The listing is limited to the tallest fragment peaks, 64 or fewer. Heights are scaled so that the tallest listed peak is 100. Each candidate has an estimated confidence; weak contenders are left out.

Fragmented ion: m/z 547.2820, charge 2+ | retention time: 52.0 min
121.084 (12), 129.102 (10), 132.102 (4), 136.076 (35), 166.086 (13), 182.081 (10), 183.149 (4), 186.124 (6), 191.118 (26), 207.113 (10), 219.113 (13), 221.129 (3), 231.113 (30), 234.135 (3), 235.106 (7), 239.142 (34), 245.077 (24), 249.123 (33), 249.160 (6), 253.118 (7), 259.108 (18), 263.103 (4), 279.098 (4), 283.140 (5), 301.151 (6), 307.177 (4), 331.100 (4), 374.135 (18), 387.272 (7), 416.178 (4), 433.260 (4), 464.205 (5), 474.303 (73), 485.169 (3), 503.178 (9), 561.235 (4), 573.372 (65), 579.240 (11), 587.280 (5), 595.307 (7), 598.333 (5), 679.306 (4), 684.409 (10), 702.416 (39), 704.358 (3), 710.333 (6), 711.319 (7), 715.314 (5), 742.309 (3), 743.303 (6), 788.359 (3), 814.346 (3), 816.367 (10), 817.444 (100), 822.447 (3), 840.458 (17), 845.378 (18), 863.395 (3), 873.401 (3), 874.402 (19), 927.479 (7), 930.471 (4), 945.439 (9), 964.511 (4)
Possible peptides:
1. EFDEVSRIV (99%)
Error: +3.9 ppm
Share of listed intensity explained: 51%
Backbone bonds with an ion: 7 of 8
Species: Homo sapiens
Neutral mass: 1092.549 Da
Annotation: 235.11 = internal FD-CO; 245.08 = internal DE; 249.12 = a2; 259.11 = b2-H2O; 263.10 = internal FD; 374.14 = b3-H2O; 387.27 = y3; 474.30 = y4; 503.18 = b4-H2O; 573.37 = y5; 684.41 = y6-H2O; 702.42 = y6; 817.44 = y7; 845.38 = b7-H2O; 863.40 = b7; 964.51 = y8

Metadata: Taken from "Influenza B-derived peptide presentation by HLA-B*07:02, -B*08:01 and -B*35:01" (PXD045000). Sample source (organism): Homo sapiens. Sample details: strain: C1R.B*35:01; material: B-lymphoblastoid cells; genotype: transfected with HLA-B*35:01; treatment: uninfected; extract: HLA class I peptides immunopurified with W6/32 antibody; fraction: pool 1. There was no protease digestion in this experiment. Note that the instrument was Q Exactive.